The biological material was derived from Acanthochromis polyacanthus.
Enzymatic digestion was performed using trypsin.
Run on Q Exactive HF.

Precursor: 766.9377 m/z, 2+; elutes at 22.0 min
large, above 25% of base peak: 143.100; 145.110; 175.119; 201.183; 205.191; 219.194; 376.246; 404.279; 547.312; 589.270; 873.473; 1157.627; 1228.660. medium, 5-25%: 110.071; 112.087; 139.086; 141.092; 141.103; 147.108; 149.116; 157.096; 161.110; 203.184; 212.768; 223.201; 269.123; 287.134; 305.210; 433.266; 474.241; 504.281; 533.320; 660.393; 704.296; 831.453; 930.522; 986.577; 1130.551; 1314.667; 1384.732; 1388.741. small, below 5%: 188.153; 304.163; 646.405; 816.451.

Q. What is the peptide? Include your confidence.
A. (itraq8)-AGNLGGGVVSIER
Match confidence: firm, 99%
Alternative assignments: none in contention

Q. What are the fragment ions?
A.
175.119,y1
376.246,b1
1157.627,y12
873.473,y9
547.312,b3
305.210,whole tag
433.266,b2
660.393,b4
930.522,b8
986.577,y10
112.087,immonium R-NH3
831.453,b7
504.281,y4
287.134,y2-NH3
304.163,y2
816.451,y8

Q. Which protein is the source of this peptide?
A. Large ribosomal subunit protein eL22 (A0A3Q1FSS2), residues 55 to 67 (shared; other genes: 1).

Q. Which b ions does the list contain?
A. b1, b2, b3, b4, b7 and b8.